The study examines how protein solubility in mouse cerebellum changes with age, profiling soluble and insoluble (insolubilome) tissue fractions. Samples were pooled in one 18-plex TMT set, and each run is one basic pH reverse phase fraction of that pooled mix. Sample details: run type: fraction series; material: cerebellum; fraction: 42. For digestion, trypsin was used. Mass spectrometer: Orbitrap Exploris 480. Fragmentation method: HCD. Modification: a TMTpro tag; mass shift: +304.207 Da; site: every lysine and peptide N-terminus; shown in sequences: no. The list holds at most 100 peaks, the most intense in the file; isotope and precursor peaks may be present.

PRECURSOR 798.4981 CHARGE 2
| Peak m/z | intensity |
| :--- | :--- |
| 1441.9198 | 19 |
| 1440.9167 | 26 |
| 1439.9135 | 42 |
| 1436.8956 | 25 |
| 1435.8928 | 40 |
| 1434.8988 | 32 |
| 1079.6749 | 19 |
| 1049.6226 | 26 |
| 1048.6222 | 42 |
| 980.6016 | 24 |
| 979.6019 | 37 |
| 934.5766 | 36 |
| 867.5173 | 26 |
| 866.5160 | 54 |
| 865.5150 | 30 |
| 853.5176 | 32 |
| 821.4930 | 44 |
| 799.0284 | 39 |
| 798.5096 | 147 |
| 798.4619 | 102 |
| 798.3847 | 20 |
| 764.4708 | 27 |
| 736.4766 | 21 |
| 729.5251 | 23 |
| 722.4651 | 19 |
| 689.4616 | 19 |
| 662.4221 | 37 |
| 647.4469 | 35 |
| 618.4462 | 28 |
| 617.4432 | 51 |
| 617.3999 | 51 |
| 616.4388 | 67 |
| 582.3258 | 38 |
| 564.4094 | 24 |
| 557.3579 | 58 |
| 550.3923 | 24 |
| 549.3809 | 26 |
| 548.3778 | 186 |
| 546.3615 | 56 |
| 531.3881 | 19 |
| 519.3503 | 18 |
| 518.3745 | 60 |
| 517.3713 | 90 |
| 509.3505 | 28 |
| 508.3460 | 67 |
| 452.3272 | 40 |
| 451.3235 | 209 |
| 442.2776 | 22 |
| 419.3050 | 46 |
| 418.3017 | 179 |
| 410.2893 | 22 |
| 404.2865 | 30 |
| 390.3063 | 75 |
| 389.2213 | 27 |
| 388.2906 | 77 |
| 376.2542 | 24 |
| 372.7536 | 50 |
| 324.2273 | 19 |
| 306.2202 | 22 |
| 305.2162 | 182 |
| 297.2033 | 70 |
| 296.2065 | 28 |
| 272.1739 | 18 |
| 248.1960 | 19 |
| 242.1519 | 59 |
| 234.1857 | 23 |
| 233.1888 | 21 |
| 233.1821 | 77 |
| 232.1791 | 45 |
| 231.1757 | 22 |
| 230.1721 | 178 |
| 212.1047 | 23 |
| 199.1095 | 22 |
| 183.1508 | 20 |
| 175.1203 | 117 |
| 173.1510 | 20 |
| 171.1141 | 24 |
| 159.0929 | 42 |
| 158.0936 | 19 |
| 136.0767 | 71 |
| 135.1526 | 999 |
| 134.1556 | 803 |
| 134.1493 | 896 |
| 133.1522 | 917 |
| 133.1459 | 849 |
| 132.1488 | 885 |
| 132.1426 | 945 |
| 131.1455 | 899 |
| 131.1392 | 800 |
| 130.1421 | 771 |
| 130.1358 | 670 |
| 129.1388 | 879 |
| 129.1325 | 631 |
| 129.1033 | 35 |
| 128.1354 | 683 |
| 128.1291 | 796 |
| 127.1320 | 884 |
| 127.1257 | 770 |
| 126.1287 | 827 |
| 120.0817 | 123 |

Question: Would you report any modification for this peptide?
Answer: No, there is none to report.

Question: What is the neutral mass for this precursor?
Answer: With 1.00728 as the proton mass, (m/z − 1.00728) × 2 = 1594.982 Da.

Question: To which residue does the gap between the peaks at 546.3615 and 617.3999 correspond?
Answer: Gap: 71.0384 | Match: alanine (A) | Residue mass: 71.0371

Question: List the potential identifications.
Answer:
  LQAFGLNPK (prob. 99%)

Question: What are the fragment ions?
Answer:
* 451.3235 = y1+ +K
* 548.3778 = y2+ +P
* 662.4221 = y3+ +N
* 979.6019 = y6+ +FGL
* 418.3017 = b1+ +L
* 546.3615 = b2+ +Q
* 617.3999 = b3+ +A
* 764.4708 = b4+ +F
* 821.4930 = b5+ +G
* 934.5766 = b6+ +L
* 1048.6222 = b7+ +N
* 390.3063 = a1+
* 736.4766 = a4+
* 389.2213 = int. AFGL
* 120.0817 = immonium F
* 305.2162 = tag ion
* 126.1287 = reporter
* 127.1257 = reporter
* 127.1320 = reporter
* 128.1291 = reporter
* 128.1354 = reporter
* 129.1325 = reporter
* 129.1388 = reporter
* 130.1358 = reporter
* 130.1421 = reporter
* 131.1392 = reporter
* 131.1455 = reporter
* 132.1426 = reporter
* 132.1488 = reporter
* 133.1459 = reporter
* 133.1522 = reporter
* 134.1493 = reporter
* 134.1556 = reporter
* 135.1526 = reporter
* 306.2202 = tag ion M+1
* 419.3050 = b1+ M+1
* 452.3272 = y1+ M+1
* 549.3809 = y2+ M+1
* 980.6016 = y6+ M+1
* 1049.6226 = b7+ M+1

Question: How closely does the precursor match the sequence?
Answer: The m/z should be 798.4919 in theory, so the error is +7.8 ppm.

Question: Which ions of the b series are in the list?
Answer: b1, b2, b3, b4, b5, b6 and b7.